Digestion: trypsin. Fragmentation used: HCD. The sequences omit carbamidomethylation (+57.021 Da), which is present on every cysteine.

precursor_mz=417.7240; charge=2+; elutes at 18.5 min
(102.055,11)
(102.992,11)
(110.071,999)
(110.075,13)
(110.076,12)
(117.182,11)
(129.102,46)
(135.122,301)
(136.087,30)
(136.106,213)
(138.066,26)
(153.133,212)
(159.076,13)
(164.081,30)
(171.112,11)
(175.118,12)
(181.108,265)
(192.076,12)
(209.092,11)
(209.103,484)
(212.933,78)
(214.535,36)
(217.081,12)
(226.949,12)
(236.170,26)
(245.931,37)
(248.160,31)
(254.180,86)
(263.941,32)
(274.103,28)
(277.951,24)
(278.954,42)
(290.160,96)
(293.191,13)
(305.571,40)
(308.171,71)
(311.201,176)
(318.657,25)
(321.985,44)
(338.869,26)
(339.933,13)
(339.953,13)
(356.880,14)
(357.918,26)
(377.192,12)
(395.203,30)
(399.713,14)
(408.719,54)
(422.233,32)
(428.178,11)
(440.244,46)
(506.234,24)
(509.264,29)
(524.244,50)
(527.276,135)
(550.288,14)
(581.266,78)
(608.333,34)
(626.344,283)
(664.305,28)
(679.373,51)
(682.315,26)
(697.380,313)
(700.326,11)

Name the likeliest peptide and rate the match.
HAVSEGTK[+6.0201] (confident)

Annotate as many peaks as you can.
102.055 (imm E); 110.071 (imm H); 135.122 (y1-H2O); 136.106 (y1-NH3); 153.133 (y1); 159.076 (GT internal); 171.112 (AV internal); 181.108 (a2); 209.103 (b2); 217.081 (SE internal); 236.170 (y2-H2O); 254.180 (y2); 274.103 (SEG internal); 290.160 (b3-H2O); 293.191 (y3-H2O); 308.171 (b3); 311.201 (y3); 377.192 (b4-H2O); 395.203 (b4); 408.719 (p-H2O 2+); 422.233 (y4-H2O); 440.244 (y4); 506.234 (b5-H2O); 509.264 (y5-H2O); 524.244 (b5); 527.276 (y5); 581.266 (b6); 608.333 (y6-H2O); 626.344 (y6); 664.305 (b7-H2O); 679.373 (y7-H2O); 682.315 (b7); 697.380 (y7)

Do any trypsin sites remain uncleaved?
There are none.

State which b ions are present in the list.
b2, b3, b4, b5, b6 and b7.

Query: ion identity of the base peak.
Ion imm H is the peak at m/z 110.071: the immonium ion of histidine.